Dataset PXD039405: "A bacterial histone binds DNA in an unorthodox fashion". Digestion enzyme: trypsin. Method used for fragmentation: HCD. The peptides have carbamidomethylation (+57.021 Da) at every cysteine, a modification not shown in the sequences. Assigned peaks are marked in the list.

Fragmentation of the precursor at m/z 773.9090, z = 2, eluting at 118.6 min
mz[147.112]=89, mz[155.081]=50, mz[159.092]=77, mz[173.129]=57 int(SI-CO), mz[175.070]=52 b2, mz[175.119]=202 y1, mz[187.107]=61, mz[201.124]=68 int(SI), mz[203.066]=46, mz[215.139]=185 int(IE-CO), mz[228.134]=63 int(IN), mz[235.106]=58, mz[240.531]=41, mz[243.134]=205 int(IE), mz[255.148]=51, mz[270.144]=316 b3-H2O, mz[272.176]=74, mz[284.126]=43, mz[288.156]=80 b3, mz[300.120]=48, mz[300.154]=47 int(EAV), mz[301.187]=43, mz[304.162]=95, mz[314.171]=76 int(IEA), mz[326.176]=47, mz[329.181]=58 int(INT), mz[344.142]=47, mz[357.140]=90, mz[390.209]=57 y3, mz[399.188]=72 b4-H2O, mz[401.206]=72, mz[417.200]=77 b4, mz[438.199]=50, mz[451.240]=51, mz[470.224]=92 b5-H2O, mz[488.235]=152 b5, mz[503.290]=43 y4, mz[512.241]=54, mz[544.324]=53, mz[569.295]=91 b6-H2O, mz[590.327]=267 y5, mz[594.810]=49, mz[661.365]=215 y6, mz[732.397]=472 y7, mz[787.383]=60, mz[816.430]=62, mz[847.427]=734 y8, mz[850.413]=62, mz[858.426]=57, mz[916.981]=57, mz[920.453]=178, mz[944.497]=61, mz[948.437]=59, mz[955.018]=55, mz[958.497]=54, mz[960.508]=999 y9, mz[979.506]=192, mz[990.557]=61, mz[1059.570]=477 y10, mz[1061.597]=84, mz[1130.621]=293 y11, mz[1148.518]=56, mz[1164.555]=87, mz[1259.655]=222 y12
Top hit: SSIEAVIDAASINTR
Estimated probability: 99%
Alternatives: nothing close
Calculated monoisotopic mass: 1545.7999 Da | Precursor error: +2.3 ppm | Backbone bonds with an ion: 12 of 14 | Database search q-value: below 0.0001 | Source protein: Lipid/polyisoprenoid-binding YceI-like domain-containing protein (Bd2836, Q6MJE2) | Taxon: Bdellovibrio bacteriovorus | Precursor neutral mass: 1545.803 Da | Order taken from the database: N13-T14